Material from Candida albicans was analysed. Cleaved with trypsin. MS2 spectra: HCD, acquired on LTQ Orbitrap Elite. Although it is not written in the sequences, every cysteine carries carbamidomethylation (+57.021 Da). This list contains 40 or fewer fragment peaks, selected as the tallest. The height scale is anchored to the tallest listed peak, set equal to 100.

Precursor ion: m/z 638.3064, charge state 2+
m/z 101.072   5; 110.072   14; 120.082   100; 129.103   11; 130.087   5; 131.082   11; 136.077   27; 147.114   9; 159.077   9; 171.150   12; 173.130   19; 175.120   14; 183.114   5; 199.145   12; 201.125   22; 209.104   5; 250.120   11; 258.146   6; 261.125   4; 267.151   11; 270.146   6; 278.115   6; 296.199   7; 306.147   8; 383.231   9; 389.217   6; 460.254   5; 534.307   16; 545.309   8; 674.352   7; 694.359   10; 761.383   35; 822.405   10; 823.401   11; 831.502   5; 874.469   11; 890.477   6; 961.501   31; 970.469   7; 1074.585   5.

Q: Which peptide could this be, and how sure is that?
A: SAFFESFANQK (99%)

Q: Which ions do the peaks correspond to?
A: 101.072 imm Q, 120.082 imm F, 129.103 y(1)-H2O, 130.087 y(1)-NH3, 131.082 a(2), 147.114 y(1), 159.077 b(2), 258.146 y(2)-NH3, 306.147 b(3), 389.217 y(3), 460.254 y(4), 694.359 y(6), 823.401 y(7), 970.469 y(8)
Likely also present: LSISISEAEVAR (2+), giving 175.120 y(1), 201.125 b(2), 545.309 y(5), 674.352 y(6), 761.383 y(7), 874.469 y(8), 961.501 y(9), 1074.585 y(10)